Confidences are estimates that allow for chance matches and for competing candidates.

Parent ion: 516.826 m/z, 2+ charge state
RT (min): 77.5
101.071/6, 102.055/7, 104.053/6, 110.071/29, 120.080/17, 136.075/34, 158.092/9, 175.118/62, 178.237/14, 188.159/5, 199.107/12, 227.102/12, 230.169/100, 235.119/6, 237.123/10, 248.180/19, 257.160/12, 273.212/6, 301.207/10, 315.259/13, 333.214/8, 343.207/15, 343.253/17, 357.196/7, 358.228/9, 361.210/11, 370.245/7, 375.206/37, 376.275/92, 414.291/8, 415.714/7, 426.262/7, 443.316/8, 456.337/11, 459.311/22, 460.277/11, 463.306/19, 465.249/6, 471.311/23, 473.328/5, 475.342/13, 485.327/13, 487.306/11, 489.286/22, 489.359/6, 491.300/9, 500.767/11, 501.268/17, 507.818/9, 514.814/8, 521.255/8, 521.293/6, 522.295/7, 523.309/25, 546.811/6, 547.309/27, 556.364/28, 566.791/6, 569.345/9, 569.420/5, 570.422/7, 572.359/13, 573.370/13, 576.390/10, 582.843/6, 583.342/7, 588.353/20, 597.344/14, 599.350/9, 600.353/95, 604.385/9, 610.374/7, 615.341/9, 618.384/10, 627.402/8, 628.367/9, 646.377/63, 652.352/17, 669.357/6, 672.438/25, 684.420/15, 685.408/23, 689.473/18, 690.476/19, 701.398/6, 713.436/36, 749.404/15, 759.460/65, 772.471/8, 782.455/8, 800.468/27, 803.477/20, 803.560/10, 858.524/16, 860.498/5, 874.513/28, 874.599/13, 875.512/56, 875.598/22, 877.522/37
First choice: [TMT6plex]-MVSVLVR (confidence 0.98)
Calculated mass: 1031.6364 Da
Share of listed intensity explained: 26%
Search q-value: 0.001
Protein: Protein amnionless (AMN, A0ABI7X4K0)
Stretches of unproven order: none
Peak annotations: imm M (104.053), y1-NH3 (158.092), y1 (175.118), intact tag (230.169), y2-NH3 (257.160), a1 (333.214), b1 (361.210), y3-NH3 (370.245), b2 (460.277), p-H2O++ (507.818), b3 (547.309), y5 (573.370), a4 (618.384), b4-H2O (628.367), b4 (646.377), y6 (672.438), b5 (759.460), b6 (858.524)

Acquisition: The sample under study is from Felis catus. Sample details: material: kidney cortex. Protease used: trypsin. The experiment used Orbitrap Fusion Lumos as its mass spectrometer.